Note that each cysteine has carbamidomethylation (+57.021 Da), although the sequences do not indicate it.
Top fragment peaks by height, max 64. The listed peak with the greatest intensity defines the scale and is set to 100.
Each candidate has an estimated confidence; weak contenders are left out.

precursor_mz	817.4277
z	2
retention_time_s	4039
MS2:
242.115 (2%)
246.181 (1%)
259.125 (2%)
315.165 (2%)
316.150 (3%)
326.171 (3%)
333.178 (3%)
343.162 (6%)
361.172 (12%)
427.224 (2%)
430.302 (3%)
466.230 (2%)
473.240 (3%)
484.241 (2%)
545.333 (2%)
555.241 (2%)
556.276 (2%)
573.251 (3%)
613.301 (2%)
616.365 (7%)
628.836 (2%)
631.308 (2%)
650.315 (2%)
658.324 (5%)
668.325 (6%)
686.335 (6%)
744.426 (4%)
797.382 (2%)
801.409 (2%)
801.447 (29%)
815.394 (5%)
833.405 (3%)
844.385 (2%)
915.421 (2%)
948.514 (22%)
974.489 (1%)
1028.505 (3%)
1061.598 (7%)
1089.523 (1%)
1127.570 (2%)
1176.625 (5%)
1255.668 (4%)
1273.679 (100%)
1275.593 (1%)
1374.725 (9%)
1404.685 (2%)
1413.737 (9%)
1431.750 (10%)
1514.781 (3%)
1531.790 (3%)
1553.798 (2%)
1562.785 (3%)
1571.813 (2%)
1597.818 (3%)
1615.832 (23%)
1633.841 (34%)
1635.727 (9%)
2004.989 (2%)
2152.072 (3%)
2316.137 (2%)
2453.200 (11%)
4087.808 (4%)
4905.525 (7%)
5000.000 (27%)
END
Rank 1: TTGTPDLFGQADAIVK - 99%
Calculated monoisotopic mass: 1632.8359 Da
Matched intensity: 69%
Cleavages seen: 13 of 15
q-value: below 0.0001
Measured neutral mass: 1632.841 Da
Ions assigned: b_3-H2O (242.115), y_2 (246.181), int(PDL) (326.171), a_4 (333.178), b_4-H2O (343.162), b_4 (361.172), y_4 (430.302), int(PDLF) (473.240), y_5 (545.333), b_6-H2O (555.241), b_6 (573.251), y_6 (616.365), y_12-NH3++ (628.836), int(PDLFGQ) (658.324), b_7-H2O (668.325), b_7 (686.335), y_7 (744.426), y_8 (801.447), b_8-H2O (815.394), b_8 (833.405), y_9 (948.514), y_10 (1061.598), b_11 (1089.523), y_11 (1176.625), y_12-H2O (1255.668), y_12 (1273.679), b_13 (1275.593), y_13 (1374.725), y_14-H2O (1413.737), y_14 (1431.750), y_15-H2O (1514.781), parent (1633.841)

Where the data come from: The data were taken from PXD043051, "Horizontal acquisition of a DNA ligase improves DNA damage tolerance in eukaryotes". The sample is from Adineta vaga. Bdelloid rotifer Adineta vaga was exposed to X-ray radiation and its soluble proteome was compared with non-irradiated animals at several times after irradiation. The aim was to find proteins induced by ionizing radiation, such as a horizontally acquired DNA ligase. Conditions of this sample: material: whole animal soluble protein extract. Proteolysis was carried out with trypsin. Recorded on timsTOF Pro.